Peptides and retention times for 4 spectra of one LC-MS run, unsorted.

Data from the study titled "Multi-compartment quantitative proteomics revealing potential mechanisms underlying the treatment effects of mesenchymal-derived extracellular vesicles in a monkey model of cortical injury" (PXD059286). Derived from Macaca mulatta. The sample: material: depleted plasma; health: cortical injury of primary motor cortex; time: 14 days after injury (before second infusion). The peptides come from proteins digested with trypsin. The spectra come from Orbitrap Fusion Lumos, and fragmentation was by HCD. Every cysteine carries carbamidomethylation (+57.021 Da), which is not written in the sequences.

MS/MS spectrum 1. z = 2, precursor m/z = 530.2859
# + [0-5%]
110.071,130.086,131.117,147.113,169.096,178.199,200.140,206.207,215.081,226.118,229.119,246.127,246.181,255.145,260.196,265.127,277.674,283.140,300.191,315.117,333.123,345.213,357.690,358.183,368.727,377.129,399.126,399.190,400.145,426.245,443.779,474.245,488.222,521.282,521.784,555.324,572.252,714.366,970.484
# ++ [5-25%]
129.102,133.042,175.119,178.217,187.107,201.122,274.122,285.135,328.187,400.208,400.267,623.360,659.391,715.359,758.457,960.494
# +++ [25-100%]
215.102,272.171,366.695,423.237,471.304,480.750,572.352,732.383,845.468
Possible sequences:
1) VDICTAKPR - very high, 99%
Peaks accounted for:
175.12: y1
272.17: y2
400.27: y3
471.30: y4
572.35: y5
732.38: y6
366.70: y6^2
845.47: y7
423.24: y7^2
960.49: y8
480.75: y8^2
215.10: b2
328.19: b3
488.22: b4
255.15: y2-NH3
555.32: y5-NH3
277.67: y5-H2O^2
714.37: y6-H2O
715.36: y6-NH3
357.69: y6-H2O^2
358.18: y6-NH3^2
187.11: a2
300.19: a3
521.28: p-H2O^2
200.14: internal AK
201.12: internal DI-CO
229.12: internal DI
246.13: internal IC-CO
274.12: internal IC
333.12: internal CTA
133.04: immonium C(cam)
521.78: p-H2O^2 iso1
RT: 30.5 min

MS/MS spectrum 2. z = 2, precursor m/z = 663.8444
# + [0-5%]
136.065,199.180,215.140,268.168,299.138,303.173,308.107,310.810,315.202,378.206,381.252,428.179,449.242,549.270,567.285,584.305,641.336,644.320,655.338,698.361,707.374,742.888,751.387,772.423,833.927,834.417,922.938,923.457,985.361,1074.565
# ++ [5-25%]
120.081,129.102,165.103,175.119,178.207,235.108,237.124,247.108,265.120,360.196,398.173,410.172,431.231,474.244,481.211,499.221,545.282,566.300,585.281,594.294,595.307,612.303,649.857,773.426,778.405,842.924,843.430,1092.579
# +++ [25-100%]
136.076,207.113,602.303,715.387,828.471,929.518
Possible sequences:
1) AYYTLIGANGQR - very high, 99%
Peaks accounted for:
175.12: y1
360.20: y3
474.24: y4
545.28: y5
602.30: y6
715.39: y7
828.47: y8
929.52: y9
1092.58: y10
235.11: b2
398.17: b3
499.22: b4
612.30: b5
585.28: y6-NH3
698.36: y7-NH3
1074.57: y10-H2O
481.21: b4-H2O
594.29: b5-H2O
707.37: b6-H2O
207.11: a2
584.31: a5
655.34: p-NH3^2
215.14: internal TL
237.12: internal YT-CO
247.11: internal YT-H2O
265.12: internal YT
378.21: internal YTL
410.17: internal YYT-H2O
428.18: internal YYT
136.08: immonium Y
RT: 92.7 min

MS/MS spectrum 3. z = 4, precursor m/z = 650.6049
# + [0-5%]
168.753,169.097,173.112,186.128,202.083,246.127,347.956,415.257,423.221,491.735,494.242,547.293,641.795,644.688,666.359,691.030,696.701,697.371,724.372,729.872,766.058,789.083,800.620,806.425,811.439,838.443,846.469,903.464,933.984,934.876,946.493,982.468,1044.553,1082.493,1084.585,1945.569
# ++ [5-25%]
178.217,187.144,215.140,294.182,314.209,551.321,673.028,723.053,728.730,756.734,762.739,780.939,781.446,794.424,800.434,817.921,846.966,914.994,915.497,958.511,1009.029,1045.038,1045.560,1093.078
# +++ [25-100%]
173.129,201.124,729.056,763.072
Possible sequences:
1) TVLTPATSHMGSVTIRIPAN(deam)KEFK - high, 95%
Peaks accounted for:
294.18: y2
423.22: y3
551.32: y4
780.94: y14^2
846.47: y15^2
914.99: y16^2
958.51: y17^2
1009.03: y18^2
673.03: y18^3
1044.55: y19^2
696.70: y19^3
1093.08: y20^2
729.06: y20^3
762.74: y21^3
800.43: y22^3
201.12: b2
314.21: b3
415.26: b4
173.13: a2
169.10: internal PA
187.14: internal LT-CO
215.14: internal LT
494.24: internal PATSH
763.07: y21^3 iso1
781.45: y14^2 iso1
846.97: y15^2 iso1
915.50: y16^2 iso1
RT: 81.3 min

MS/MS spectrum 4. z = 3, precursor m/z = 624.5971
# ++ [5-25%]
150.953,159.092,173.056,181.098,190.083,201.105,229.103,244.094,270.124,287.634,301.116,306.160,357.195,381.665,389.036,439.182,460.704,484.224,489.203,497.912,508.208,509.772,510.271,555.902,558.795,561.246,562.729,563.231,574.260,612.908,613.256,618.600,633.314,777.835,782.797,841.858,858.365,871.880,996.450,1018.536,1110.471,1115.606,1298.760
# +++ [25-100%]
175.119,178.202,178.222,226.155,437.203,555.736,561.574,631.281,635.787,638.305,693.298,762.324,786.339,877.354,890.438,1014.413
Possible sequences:
1) GDQWDKQHDMGHMMR - very high, 99%
Peaks accounted for:
175.12: y1
306.16: y2
437.20: y3
574.26: y4
287.63: y4^2
631.28: y5
762.32: y6
381.67: y6^2
877.35: y7
439.18: y7^2
1014.41: y8
635.79: y10^2
693.30: y11^2
786.34: y12^2
173.06: b2
301.12: b3
1110.47: b9
555.74: b9^2
562.73: y9-H2O^2
563.23: y9-NH3^2
841.86: y13-NH3^2
618.60: p-H2O^3
244.09: internal DQ
159.09: immonium W
RT: 38.7 min